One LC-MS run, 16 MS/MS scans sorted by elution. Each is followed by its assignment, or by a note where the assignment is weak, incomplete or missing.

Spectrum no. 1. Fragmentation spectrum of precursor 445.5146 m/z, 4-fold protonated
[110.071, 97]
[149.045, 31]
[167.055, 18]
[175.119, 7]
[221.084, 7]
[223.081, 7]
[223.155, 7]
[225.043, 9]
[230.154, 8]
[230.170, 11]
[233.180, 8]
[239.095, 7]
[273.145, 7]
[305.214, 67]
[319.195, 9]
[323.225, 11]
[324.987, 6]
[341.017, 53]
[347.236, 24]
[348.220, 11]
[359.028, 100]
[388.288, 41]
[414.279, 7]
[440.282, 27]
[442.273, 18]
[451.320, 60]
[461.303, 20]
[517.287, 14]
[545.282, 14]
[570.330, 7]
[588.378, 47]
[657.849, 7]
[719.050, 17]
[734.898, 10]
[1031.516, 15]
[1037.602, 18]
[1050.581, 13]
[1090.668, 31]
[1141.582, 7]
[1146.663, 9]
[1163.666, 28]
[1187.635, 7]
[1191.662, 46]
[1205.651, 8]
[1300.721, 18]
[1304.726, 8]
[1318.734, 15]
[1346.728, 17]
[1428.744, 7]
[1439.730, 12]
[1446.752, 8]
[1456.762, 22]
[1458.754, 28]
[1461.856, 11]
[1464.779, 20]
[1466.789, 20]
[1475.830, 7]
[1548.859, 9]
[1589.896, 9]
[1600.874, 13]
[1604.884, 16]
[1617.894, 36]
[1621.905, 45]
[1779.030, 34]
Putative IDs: none found
Measured neutral mass: 1778.029 Da

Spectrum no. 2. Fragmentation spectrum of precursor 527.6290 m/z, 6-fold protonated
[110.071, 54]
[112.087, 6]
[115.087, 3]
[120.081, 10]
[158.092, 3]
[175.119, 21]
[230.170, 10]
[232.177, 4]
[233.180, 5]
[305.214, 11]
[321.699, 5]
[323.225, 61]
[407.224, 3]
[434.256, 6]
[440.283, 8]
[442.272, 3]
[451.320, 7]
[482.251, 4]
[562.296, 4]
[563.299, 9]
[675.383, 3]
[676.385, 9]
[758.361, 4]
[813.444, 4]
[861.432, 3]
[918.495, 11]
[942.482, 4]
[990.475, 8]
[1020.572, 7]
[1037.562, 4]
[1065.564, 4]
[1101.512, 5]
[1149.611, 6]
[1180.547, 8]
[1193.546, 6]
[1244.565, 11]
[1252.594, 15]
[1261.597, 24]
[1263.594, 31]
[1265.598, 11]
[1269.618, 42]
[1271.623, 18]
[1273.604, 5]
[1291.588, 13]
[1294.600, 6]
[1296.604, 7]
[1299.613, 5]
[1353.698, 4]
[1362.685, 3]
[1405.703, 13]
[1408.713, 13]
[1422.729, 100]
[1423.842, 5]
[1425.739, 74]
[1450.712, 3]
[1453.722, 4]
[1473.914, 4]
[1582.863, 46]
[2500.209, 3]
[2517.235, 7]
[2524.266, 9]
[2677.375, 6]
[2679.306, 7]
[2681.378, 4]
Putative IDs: no confident match
Measured neutral mass: 3159.730 Da

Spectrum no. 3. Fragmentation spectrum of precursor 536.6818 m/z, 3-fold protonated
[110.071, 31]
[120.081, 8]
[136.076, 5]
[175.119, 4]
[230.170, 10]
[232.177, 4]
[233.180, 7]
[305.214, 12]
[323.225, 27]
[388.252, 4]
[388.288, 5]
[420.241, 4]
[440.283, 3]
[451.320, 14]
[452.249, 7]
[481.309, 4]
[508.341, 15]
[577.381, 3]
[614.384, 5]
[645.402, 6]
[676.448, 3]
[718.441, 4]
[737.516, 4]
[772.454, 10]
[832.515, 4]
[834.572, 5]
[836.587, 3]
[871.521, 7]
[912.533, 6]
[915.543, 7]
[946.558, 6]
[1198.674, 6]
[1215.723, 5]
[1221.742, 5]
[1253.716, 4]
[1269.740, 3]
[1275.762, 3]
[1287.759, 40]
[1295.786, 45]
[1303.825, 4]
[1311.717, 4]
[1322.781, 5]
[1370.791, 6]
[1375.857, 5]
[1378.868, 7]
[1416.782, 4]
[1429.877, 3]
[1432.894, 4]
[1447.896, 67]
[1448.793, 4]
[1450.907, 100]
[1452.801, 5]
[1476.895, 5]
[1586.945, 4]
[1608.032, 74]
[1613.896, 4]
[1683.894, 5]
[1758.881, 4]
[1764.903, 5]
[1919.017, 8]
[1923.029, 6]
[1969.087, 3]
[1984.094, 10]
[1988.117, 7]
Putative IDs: unknown
Measured neutral mass: 1607.024 Da

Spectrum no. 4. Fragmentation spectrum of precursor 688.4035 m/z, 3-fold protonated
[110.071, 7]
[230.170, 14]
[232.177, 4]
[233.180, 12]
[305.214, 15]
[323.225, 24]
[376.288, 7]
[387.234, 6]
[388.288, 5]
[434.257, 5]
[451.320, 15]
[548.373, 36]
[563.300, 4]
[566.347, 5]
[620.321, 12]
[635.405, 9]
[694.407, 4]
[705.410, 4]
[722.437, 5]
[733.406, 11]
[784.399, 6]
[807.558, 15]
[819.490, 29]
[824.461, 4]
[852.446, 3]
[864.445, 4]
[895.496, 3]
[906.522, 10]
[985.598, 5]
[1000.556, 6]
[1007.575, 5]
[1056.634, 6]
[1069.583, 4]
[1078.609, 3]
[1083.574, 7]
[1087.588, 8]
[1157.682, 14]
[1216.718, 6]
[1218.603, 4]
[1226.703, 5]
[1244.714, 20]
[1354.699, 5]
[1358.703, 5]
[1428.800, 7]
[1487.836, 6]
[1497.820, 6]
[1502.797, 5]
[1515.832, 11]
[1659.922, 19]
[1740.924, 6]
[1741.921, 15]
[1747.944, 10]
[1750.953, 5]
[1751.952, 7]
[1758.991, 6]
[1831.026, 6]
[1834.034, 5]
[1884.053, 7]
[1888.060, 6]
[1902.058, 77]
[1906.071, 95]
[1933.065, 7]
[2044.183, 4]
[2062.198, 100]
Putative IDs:
  (tmtpro)-EEGRRPRQEGLK(tmtpro) (weak)
Measured neutral mass: 2062.189 Da
Ion assignments: 305.214 = cleaved tag, 434.257 = b1, 451.320 = y1, 563.300 = b2, 566.347 = y7++, 620.321 = b3

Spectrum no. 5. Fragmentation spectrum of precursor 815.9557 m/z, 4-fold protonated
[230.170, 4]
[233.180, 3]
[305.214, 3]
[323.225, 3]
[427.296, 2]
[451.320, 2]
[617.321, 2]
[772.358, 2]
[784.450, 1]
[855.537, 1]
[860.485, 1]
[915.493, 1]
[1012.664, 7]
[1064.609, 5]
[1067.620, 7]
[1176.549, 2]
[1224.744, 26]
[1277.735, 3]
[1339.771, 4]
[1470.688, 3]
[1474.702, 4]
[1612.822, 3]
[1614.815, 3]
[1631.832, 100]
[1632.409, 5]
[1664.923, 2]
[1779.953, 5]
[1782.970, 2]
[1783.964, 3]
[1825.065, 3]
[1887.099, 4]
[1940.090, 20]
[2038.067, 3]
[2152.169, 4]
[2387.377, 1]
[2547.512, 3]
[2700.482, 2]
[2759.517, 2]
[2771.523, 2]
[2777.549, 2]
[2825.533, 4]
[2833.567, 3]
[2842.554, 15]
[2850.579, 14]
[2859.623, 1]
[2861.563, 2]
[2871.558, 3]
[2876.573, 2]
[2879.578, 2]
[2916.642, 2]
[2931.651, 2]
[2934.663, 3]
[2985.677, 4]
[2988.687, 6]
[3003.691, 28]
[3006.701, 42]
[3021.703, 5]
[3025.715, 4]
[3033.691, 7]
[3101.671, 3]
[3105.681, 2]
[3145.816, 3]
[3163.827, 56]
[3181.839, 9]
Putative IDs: not identified
Measured neutral mass: 3259.794 Da

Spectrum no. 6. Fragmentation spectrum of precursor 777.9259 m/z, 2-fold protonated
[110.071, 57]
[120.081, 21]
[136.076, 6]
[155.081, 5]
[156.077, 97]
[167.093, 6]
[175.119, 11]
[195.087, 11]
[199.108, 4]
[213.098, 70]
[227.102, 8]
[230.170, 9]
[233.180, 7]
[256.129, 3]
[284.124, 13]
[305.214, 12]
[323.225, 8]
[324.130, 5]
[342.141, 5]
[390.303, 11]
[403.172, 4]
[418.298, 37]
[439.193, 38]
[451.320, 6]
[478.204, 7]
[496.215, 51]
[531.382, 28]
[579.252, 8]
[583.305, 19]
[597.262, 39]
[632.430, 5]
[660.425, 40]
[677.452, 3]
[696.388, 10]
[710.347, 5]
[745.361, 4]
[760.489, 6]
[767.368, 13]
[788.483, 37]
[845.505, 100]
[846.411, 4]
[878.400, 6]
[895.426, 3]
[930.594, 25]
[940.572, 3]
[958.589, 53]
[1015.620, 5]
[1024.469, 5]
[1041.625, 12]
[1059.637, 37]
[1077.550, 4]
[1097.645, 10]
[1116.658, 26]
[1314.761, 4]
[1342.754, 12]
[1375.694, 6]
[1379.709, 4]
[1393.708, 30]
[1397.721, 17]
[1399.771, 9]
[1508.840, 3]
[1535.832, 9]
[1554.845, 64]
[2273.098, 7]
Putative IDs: none found
Measured neutral mass: 1553.837 Da

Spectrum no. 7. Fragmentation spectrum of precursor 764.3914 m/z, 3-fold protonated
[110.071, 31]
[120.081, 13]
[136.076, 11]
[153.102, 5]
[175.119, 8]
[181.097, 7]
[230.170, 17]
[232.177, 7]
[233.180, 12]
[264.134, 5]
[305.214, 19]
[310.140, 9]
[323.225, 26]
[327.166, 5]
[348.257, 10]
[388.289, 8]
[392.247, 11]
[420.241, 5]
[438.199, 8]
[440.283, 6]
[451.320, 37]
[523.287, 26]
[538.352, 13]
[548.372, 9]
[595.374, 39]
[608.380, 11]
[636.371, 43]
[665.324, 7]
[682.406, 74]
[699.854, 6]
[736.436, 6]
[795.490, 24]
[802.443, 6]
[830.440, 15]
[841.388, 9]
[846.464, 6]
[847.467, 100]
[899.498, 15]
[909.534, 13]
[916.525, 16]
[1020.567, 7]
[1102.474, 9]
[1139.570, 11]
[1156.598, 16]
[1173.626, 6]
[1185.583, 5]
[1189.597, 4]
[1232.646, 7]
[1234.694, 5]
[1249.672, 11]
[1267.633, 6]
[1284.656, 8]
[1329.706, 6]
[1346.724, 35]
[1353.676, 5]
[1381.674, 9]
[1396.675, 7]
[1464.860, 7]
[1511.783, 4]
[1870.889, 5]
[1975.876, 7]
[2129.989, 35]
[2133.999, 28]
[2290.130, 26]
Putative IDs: no reliable match
Measured neutral mass: 2290.152 Da

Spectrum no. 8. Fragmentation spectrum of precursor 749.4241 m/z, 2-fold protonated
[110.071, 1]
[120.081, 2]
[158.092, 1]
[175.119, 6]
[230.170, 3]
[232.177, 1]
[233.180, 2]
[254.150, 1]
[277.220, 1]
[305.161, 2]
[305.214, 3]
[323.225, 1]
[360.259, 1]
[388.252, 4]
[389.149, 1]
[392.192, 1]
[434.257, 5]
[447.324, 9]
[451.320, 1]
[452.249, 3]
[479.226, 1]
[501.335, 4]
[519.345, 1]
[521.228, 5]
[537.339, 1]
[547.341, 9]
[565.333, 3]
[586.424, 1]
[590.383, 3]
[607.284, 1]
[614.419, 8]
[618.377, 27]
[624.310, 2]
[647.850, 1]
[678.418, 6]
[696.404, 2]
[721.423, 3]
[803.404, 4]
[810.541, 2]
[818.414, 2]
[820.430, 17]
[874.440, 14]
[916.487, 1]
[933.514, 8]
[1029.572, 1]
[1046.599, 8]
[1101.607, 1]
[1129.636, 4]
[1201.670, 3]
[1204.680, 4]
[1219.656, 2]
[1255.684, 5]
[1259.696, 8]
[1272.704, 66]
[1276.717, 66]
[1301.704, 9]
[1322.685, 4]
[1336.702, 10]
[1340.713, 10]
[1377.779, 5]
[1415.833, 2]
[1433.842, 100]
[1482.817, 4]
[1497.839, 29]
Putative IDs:
  (tmtpro)-M(ox)LLHQRSHR (weak)
Measured neutral mass: 1496.834 Da
Ion assignments: 110.071 = immonium H, 158.092 = y1-NH3, 175.119 = y1, 305.214 = cleaved tag, 452.249 = b1, 501.335 = b2-CH4SO, 537.339 = a2, 565.333 = b2, 614.419 = b3-CH4SO, 678.418 = b3, 803.404 = y6-NH3, 820.430 = y6, 916.487 = y7-NH3, 933.514 = y7, 1029.572 = y8-NH3, 1046.599 = y8, 1497.839 = parent

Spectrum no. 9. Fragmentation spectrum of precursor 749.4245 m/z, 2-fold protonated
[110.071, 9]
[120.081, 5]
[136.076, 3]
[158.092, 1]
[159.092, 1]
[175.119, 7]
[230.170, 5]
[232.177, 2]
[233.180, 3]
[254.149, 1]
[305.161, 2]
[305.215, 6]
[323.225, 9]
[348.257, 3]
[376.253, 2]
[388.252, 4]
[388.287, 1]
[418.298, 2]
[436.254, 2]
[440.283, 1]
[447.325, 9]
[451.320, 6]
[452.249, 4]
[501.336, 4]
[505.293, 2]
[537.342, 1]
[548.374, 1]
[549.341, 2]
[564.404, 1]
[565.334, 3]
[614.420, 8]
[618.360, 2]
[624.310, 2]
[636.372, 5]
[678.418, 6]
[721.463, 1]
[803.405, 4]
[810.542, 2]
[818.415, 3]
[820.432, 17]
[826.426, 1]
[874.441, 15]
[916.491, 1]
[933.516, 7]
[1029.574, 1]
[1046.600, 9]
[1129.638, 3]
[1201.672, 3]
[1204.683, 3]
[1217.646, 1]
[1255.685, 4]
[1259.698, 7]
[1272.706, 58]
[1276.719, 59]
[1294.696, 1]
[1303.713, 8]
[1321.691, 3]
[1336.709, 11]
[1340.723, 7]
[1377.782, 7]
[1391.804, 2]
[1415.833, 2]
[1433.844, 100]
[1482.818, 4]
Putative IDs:
  (tmtpro)-M(ox)LLHQRSHR (weak)
Measured neutral mass: 1496.834 Da
Ion assignments: 110.071 = immonium H, 158.092 = y1-NH3, 175.119 = y1, 305.215 = cleaved tag, 452.249 = b1, 501.336 = b2-CH4SO, 537.342 = a2, 565.334 = b2, 614.420 = b3-CH4SO, 678.418 = b3, 803.405 = y6-NH3, 820.432 = y6, 916.491 = y7-NH3, 933.516 = y7, 1029.574 = y8-NH3, 1046.600 = y8

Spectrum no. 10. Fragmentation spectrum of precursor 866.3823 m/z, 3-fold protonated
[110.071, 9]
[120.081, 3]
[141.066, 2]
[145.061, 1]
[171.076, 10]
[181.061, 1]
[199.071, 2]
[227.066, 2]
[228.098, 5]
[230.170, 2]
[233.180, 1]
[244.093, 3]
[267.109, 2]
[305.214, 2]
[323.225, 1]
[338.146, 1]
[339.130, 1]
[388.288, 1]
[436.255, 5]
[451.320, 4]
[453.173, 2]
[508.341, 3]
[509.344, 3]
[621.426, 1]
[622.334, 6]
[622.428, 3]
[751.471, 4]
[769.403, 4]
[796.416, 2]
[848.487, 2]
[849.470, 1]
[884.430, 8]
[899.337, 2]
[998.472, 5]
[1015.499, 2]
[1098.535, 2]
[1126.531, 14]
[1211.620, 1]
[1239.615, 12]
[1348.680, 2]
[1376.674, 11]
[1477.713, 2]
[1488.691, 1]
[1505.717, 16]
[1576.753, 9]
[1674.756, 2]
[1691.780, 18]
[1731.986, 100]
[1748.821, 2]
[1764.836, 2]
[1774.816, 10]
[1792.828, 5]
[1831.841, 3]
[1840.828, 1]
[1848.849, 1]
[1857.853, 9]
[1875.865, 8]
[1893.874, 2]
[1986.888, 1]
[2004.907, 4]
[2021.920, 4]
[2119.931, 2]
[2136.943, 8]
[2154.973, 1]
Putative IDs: none found
Measured neutral mass: 2596.125 Da

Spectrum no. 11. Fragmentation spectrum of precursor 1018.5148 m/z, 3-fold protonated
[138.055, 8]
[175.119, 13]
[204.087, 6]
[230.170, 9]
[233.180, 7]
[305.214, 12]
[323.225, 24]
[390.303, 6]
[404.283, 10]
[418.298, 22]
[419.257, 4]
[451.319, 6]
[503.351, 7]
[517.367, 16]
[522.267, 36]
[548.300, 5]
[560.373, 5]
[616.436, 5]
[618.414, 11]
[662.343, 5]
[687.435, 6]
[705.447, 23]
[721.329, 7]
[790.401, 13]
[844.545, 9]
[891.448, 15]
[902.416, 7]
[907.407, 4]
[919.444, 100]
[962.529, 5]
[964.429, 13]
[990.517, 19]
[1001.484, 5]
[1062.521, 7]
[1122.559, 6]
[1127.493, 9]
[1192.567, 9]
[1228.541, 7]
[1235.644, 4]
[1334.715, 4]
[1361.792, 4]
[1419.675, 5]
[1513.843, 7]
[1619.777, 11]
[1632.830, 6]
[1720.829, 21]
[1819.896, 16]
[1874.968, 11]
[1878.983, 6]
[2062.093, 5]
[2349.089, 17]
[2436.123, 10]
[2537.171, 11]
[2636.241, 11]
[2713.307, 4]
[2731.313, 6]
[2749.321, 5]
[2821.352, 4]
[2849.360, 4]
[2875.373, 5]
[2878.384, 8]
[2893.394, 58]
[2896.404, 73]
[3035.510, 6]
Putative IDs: none found
Measured neutral mass: 3052.523 Da

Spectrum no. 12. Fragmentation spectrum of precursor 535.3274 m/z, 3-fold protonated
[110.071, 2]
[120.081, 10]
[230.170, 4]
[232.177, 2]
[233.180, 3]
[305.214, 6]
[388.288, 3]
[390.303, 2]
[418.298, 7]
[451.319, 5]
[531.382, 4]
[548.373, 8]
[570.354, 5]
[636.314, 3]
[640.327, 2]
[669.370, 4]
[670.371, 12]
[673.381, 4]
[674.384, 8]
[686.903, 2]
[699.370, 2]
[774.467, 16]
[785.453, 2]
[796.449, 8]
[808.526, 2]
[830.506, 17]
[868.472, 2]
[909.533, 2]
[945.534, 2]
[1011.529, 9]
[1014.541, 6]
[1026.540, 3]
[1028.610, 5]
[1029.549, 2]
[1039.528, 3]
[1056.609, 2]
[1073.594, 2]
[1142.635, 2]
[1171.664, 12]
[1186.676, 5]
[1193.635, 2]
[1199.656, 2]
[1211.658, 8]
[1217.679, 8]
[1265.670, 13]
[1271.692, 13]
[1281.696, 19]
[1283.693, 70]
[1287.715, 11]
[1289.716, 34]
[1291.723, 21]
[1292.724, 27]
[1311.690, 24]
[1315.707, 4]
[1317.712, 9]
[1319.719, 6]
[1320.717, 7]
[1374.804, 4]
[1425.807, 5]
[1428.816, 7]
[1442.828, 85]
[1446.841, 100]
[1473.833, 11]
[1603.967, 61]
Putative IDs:
  (tmtpro)-LLENLHEK(tmtpro) (very weak)
Measured neutral mass: 1602.960 Da
Ion assignments: 110.071 = immonium H, 305.214 = cleaved tag, 390.303 = a1, 418.298 = b1, 451.319 = y1, 531.382 = b2, 774.467 = b4, 830.506 = y4, 1073.594 = y6, 1186.676 = y7, 1603.967 = parent

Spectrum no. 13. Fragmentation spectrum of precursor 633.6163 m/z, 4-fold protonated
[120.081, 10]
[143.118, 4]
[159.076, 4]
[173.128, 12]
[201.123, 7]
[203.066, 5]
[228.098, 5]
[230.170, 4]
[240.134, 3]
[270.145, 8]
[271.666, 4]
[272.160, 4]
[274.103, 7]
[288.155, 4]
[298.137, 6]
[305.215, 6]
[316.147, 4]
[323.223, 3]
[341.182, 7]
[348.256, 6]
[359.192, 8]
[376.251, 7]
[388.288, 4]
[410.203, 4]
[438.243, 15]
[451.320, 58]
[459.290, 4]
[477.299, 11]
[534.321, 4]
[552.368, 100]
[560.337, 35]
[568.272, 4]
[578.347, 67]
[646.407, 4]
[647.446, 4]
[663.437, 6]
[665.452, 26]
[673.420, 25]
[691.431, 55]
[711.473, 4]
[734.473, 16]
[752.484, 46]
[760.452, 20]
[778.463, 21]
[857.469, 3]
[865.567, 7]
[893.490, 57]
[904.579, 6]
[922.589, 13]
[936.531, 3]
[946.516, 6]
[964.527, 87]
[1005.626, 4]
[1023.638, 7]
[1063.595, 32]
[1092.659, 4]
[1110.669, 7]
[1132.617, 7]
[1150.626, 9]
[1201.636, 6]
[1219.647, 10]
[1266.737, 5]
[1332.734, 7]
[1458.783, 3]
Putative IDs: unidentified
Measured neutral mass: 2530.436 Da

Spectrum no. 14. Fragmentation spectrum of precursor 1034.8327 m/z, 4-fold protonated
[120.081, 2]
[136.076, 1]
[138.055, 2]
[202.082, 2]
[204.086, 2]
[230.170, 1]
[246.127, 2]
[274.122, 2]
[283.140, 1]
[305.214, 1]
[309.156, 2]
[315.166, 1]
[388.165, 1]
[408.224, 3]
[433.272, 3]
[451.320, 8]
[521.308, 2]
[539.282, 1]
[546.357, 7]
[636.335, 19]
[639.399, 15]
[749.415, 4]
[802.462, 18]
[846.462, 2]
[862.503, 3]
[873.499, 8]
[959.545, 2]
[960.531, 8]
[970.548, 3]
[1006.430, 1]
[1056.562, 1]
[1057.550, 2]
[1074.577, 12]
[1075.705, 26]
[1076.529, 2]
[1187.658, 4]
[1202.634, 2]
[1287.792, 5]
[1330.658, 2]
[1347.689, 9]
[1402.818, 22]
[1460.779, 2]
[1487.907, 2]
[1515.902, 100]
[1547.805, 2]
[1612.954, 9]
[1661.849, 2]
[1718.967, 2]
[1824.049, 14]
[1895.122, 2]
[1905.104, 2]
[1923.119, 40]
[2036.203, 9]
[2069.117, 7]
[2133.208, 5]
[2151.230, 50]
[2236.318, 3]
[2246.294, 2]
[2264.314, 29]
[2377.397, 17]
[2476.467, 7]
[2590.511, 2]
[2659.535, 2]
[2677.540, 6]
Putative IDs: unknown
Measured neutral mass: 4135.302 Da

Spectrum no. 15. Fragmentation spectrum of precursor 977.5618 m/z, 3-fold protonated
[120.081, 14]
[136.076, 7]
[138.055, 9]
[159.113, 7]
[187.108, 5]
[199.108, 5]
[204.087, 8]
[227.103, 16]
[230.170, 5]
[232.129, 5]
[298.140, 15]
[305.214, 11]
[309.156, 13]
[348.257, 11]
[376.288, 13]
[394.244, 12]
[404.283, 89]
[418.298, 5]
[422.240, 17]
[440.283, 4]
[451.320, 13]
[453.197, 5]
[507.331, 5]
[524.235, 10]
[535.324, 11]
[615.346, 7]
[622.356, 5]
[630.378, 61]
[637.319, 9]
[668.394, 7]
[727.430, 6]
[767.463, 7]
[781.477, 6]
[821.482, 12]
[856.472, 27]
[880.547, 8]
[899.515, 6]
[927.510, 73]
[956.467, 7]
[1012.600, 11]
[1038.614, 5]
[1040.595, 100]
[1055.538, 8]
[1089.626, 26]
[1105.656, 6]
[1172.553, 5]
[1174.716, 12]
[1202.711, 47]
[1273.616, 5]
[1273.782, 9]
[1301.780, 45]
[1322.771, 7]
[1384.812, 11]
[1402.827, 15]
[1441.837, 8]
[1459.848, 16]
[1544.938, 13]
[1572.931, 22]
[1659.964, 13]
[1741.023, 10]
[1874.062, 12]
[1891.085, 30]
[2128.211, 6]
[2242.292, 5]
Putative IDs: unknown
Measured neutral mass: 2929.664 Da

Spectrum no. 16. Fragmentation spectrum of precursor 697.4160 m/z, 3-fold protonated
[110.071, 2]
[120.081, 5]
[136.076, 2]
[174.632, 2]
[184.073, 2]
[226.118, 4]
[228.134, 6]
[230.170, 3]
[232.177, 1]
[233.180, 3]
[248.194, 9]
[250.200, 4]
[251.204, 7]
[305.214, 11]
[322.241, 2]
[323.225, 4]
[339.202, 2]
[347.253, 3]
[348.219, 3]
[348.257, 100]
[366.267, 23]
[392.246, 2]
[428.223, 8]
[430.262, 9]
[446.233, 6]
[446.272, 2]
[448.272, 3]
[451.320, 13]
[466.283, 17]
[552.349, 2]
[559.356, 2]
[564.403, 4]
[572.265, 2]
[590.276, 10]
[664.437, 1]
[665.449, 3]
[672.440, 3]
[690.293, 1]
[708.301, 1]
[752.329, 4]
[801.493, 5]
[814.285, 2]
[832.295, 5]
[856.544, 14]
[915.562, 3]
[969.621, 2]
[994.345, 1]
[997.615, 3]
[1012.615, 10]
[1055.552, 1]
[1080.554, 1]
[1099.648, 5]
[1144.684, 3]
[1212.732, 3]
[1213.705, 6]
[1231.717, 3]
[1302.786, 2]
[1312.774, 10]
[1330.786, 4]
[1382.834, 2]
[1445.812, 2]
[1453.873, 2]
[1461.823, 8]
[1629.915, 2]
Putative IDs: no confident match
Measured neutral mass: 2089.226 Da

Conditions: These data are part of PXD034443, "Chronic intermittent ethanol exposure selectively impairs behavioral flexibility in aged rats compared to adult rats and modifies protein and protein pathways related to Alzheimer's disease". This one is from Rattus norvegicus. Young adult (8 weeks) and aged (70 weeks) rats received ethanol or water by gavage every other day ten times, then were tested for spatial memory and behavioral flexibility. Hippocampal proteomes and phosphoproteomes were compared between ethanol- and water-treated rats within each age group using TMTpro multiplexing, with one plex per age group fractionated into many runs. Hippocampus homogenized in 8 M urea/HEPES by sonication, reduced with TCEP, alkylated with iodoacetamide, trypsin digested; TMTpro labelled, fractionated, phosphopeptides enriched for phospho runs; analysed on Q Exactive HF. Experimental condition: material: hippocampus; time: aged (70 weeks old at start); tmt mix: ethanol gavage and water gavage rats; fraction: 21. The peptides come from proteins digested with trypsin. Source instrument: Q Exactive HF.